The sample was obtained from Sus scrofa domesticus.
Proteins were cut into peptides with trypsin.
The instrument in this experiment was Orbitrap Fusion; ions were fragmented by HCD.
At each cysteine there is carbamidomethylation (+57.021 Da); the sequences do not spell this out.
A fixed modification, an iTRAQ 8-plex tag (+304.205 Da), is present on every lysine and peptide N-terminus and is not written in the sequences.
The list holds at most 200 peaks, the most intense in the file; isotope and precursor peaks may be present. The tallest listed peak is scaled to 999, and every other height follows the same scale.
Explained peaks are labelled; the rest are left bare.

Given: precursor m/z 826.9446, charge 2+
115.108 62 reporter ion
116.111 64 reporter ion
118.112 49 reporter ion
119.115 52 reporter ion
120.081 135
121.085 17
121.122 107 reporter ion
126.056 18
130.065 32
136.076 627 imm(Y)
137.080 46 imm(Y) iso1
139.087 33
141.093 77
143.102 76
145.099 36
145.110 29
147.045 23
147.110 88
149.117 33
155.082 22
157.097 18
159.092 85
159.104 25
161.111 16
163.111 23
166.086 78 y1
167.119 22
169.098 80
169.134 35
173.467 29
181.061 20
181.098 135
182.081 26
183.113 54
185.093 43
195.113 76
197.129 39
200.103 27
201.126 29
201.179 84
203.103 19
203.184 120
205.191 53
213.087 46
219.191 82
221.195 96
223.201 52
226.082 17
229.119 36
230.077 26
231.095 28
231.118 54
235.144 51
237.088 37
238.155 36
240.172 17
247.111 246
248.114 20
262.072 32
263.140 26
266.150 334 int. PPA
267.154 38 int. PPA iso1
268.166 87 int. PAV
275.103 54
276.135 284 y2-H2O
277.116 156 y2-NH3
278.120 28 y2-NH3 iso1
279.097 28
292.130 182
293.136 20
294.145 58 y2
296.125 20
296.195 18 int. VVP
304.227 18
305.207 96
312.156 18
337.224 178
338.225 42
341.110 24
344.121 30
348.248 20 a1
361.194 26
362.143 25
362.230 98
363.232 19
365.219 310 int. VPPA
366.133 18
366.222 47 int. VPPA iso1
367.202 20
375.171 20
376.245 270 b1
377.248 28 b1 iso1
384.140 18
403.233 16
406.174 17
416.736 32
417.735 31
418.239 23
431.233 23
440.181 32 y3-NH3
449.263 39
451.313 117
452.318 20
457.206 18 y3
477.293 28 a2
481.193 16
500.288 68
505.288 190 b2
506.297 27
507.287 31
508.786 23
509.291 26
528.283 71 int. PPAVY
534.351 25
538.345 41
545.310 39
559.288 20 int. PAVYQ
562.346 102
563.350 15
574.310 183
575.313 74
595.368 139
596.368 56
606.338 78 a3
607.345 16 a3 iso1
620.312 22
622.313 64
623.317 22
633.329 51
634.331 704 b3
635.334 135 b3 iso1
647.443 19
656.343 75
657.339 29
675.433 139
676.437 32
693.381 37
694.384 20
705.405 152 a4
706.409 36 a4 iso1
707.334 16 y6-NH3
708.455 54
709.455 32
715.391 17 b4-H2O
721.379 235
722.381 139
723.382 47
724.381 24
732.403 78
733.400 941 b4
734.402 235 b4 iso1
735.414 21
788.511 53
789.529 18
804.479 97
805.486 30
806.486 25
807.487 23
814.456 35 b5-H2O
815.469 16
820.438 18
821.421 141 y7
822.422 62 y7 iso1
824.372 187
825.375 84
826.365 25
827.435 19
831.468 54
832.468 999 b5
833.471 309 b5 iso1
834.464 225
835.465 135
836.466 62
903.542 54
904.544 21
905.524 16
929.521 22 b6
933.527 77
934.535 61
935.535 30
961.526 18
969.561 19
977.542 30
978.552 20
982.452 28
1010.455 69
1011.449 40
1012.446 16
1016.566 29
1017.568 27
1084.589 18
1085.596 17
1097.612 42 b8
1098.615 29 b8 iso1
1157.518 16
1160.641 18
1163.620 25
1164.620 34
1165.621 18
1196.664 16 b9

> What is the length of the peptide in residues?
The peptide has 12 residues.

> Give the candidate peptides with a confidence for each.
AEEVVPPAVYQF, near certain

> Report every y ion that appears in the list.
y1, y2, y3 and y7.